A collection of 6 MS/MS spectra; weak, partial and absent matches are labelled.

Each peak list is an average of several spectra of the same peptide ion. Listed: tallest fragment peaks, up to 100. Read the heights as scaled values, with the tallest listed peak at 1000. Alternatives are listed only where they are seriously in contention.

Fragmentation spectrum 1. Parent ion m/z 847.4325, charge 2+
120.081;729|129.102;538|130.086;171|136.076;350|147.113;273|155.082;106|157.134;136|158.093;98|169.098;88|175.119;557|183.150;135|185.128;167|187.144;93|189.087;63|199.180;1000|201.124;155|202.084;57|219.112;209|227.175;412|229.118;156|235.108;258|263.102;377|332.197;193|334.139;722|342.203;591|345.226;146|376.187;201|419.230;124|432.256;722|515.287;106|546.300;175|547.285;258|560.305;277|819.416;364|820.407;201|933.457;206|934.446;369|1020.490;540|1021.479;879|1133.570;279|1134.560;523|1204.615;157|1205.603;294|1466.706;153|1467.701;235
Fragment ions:
175.12	y1
345.23	y3
432.26	y4
546.30	y5
819.42	y7
934.45	y8
1021.48	y9
1134.56	y10
1205.60	y11
1467.70	y13
227.18	b2
342.20	b3
560.31	b5
158.09	y1-NH3
199.18	a2
157.13	internal AL-CO
185.13	internal AL
201.12	internal LS
202.08	internal NS
219.11	internal FA
229.12	internal ID
235.11	internal DF-CO
263.10	internal DF
332.20	internal FAL
334.14	internal DFA
376.19	internal IDF
419.23	internal FALS
120.08	immonium F
820.41	y7 iso1
Match: IIDFALSN(deam)C(cam)INSGIR (confidence 0.65) or IIDFALSNC(cam)IN(deam)SGIR (confidence 0.35)
Too few site-determining ions to place the modification firmly.
Taxon: Escherichia coli

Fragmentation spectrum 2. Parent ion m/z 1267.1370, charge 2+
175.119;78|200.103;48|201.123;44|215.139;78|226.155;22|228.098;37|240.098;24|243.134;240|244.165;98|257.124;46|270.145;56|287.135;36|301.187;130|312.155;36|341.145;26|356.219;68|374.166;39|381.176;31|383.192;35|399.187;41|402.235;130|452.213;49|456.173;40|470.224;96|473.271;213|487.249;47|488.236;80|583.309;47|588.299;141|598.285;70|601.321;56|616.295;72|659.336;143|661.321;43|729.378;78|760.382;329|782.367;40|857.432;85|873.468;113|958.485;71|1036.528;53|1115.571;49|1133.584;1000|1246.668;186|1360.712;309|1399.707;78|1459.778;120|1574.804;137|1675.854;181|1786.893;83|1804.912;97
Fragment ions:
244.17	y2
301.19	y3
402.24	y4
473.27	y5
588.30	y6
659.34	y7
760.38	y8
873.47	y9
1036.53	y10
1133.58	y11
1246.67	y12
1360.71	y13
1459.78	y14
1574.80	y15
1675.85	y16
1804.91	y17
243.13	b2
356.22	b3
601.32	b6
729.38	b7
226.16	y2-H2O
1115.57	y11-H2O
1786.89	y17-H2O
583.31	b6-H2O
215.14	a2
200.10	internal AQ
201.12	internal LS
287.14	internal SAQ
374.17	internal SSAQ
661.32	internal PYITAD
Match: IELSSAQQ(deam)TDVNLPYITADATGPK (confidence 0.65) or IELSSAQQTDVN(deam)LPYITADATGPK (confidence 0.30)
Too few site-determining ions to place the modification firmly.
Taxon: Escherichia coli

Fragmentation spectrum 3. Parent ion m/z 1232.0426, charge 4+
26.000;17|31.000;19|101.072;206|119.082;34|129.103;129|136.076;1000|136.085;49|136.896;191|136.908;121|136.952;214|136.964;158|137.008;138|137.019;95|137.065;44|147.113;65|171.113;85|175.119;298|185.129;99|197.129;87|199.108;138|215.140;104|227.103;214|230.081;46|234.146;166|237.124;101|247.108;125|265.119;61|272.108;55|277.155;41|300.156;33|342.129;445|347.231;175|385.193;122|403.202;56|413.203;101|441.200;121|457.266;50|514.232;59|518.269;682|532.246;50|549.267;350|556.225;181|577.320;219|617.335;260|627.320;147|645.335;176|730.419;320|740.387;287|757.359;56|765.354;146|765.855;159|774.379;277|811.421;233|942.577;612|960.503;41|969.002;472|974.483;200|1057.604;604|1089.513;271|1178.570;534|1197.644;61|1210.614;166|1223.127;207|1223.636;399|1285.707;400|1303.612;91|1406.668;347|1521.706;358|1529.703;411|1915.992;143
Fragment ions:
147.11	y1
234.15	y2
347.23	y3
577.32	y5
740.39	y6
811.42	y7
974.48	y8
1089.51	y9
1303.61	y11
1529.70	y13
765.35	y13 2+
171.11	b2
403.20	b4
645.34	b6
129.10	y1-H2O
385.19	b4-H2O
627.32	b6-H2O
617.34	a6
300.16	internal ELG
342.13	internal PED
441.20	internal PEDV
457.27	internal TLEI
556.23	internal PEDVD
101.07	immonium Q
136.08	immonium Y
765.86	y13 2+ iso1
Match: IGMTLEIELGC(cam)TGGEEDGVDN(deam)SHMDASALYTQPEDVDYAYTELSK (confidence 0.90)
Taxon: Escherichia coli

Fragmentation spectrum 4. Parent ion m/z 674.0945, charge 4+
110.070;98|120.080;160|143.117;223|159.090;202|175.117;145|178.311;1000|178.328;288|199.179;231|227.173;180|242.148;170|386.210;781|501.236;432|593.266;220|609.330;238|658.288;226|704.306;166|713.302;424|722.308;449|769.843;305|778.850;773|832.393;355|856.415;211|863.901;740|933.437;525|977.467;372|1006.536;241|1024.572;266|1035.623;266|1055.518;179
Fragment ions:
175.12	y1
386.21	y4
501.24	y5
832.39	y8
933.44	y9
593.27	y11 2+
722.31	y13 2+
778.85	y14 2+
863.90	y16 2+
977.47	y19 2+
242.15	b3
1024.57	b13
713.30	y13-H2O 2+
769.84	y14-H2O 2+
609.33	b8-H2O
143.12	a2
199.18	internal LI-CO
227.17	internal LI
110.07	immonium H
Match: IGAAIGSGIGGLGLIEEN(deam)HTSLMN(deam)GGPR (confidence 0.90)
Taxon: Escherichia coli

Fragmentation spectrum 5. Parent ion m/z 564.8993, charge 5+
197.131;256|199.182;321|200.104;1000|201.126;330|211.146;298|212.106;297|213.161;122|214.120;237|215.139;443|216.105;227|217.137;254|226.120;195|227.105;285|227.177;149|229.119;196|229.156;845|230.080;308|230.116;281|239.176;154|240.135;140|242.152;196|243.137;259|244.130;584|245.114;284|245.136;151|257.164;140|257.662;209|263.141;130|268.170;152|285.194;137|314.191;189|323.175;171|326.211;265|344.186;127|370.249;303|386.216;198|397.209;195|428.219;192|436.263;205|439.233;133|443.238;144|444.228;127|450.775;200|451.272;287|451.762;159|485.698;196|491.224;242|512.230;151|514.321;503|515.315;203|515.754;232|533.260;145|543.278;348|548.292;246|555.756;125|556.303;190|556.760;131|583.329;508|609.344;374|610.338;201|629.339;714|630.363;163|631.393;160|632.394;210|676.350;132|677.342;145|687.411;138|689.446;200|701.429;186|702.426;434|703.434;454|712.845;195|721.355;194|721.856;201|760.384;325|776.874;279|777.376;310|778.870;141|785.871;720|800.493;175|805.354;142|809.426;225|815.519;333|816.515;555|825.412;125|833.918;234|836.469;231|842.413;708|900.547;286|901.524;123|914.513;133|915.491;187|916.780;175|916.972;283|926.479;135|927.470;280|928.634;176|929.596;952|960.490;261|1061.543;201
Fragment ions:
229.16	y4 2+
514.32	y5
257.66	y5 2+
629.34	y6
760.38	y7
960.49	y9
1061.54	y10
721.36	y13 2+
785.87	y14 2+
842.41	y15 2+
927.47	y17 2+
242.15	b3
712.85	y13-NH3 2+
776.87	y14-H2O 2+
777.38	y14-NH3 2+
833.92	y15-NH3 2+
609.34	b8-H2O
836.47	b11-H2O
200.10	internal GAA
212.11	internal GGP
230.08	internal N(deam)GG
439.23	internal HTSL
515.32	y5 iso1
610.34	b8-H2O iso1
721.86	y13 2+ iso1
Match: IGAAIGSGIGGLGLIEENHTSLMN(deam)GGPRK (confidence 0.90)
Taxon: Escherichia coli

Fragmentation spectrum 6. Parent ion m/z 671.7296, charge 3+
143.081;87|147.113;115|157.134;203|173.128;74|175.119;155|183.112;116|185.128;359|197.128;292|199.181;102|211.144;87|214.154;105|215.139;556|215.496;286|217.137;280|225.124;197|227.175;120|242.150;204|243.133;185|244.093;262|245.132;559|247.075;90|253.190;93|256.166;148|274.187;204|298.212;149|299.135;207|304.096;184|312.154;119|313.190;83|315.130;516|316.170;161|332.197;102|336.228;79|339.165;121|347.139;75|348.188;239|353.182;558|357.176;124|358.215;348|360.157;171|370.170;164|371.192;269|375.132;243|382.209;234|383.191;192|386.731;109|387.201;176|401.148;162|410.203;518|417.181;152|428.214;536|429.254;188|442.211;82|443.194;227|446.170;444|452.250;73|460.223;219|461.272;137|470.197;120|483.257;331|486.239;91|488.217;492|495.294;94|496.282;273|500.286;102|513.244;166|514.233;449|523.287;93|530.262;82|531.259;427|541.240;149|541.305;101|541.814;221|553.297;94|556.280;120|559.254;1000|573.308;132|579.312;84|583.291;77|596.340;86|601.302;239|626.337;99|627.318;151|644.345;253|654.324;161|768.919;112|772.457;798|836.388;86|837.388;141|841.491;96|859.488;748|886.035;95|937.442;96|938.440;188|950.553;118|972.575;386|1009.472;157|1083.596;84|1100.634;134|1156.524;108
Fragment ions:
147.11	y1
886.04	y15 2+
950.55	y16 2+
243.13	b2
523.29	b9 2+
225.12	b2-H2O
215.14	a2
Match: IEEDLKLGFKDVLIRPK (confidence 0.90)
Taxon: Escherichia coli

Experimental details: The biological source of the sample is Escherichia coli. Which fragmentation method? HCD.